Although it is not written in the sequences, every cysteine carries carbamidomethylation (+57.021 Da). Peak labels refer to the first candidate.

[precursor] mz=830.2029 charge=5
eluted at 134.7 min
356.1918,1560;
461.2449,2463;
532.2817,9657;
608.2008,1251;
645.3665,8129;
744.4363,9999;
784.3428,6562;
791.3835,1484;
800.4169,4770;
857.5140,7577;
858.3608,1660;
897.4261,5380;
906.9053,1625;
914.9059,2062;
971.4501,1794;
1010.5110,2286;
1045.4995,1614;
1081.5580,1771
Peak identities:
mz,ion
461.2449,y4+
532.2817,y5+
645.3665,y6+
744.4363,y7+
857.5140,y8+
858.3608,b17++
914.9059,b18++
971.4501,b19++
356.1918,int. LNQ
Peptide call: GAGMGGGNDEREQTLNQLLIEMDGFEGNENIIVIAATNR (prob. 60%)
Precursor neutral mass: 4145.978 Da

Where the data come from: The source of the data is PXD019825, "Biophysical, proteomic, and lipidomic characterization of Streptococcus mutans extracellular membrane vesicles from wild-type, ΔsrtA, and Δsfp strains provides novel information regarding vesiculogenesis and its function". Species of origin: Streptococcus mutans serotype C. The sample: material: cytoplasmic membrane; medium: Terleckyj defined medium; genotype: sfp deletion. Protease for the digest: trypsin. The instrument used was Q Exactive HF.